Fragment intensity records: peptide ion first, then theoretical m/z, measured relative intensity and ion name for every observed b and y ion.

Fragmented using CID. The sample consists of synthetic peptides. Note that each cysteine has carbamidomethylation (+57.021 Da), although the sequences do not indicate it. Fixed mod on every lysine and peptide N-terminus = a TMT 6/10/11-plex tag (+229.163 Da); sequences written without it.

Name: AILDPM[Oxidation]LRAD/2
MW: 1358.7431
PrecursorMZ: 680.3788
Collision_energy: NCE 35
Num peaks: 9
301.207 3 b1
414.291 3 b2
527.375 2 b3
578.341 3 b8++
613.860 5 b9++
642.402 100 b4
718.355 63 y6
946.466 1 y8
1059.550 1 y9

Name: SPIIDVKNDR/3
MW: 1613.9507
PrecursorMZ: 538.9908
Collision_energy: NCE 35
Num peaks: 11
175.119 9 y1
317.202 7 b1
430.761 100 y5++
488.275 2 y6++
527.339 6 b3
606.392 7 b7++
640.423 2 b4
649.885 12 y9++
663.413 3 b8++
720.927 48 b9++
755.450 34 b5

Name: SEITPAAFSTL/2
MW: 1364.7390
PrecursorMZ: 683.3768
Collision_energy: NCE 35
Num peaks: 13
233.150 2 y2
320.182 8 y3
467.250 9 y4
538.287 3 y5
559.329 11 b3
609.324 100 y6
660.377 21 b4
706.377 16 y7
807.425 8 y8
828.466 6 b6
899.504 20 b7
1046.572 22 b8
1133.604 6 b9

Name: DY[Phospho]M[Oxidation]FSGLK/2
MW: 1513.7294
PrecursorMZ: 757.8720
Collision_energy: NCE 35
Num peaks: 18
317.210 4 y4++
345.197 22 b1
376.276 73 y1
390.744 1 y5++
464.262 2 y6++
489.360 22 y2
546.381 33 y3
585.777 7 y7++
588.227 12 b2
633.413 19 y4
735.262 100 b3
780.482 9 y5
882.331 7 b4
927.517 8 y6
969.363 5 b5
1026.384 9 b6
1139.468 34 b7
1170.547 12 y7